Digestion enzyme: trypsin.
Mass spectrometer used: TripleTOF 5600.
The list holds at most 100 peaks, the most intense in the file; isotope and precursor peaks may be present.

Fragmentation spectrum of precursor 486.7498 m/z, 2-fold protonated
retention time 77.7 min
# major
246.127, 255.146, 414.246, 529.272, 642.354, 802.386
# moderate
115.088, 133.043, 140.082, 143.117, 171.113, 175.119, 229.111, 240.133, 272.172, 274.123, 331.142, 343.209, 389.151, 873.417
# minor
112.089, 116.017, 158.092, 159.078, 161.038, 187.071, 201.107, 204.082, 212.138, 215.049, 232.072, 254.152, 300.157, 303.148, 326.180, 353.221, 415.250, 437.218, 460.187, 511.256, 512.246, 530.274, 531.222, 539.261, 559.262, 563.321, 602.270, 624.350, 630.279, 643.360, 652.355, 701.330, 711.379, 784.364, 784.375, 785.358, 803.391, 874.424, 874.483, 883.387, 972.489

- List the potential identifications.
  VAC(+57.02)LDAAPR
Certainty: 99%

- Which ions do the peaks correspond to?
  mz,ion
175.119,y1 +R
272.172,y2 +P
343.209,y3 +A
414.246,y4 +A
529.272,y5 +D
642.354,y6 +L
802.386,y7 +C(+57.02)
873.417,y8 +A
437.218,y8++
171.113,b2 +VA
331.142,b3 +C(+57.02)
559.262,b5 +LD
701.330,b7 +AA
158.092,y1-NH3
255.146,y2-NH3
326.180,y3-NH3
511.256,y5-H2O
512.246,y5-NH3
624.350,y6-H2O
784.375,y7-H2O
785.358,y7-NH3
143.117,a2
303.148,a3
972.489,parent
187.071,internal DA
240.133,internal AAP
246.127,internal C(+57.02)L-CO
274.123,internal C(+57.02)L
300.157,internal LDA
389.151,internal C(+57.02)LD
460.187,internal AC(+57.02)LD
133.043,C(cam) immonium
415.250,y4 isotope
530.274,y5 isotope
643.360,y6 isotope
803.391,y7 isotope
874.424,y8 isotope

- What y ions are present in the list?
  y1, y2, y3, y4, y5, y6, y7 and y8.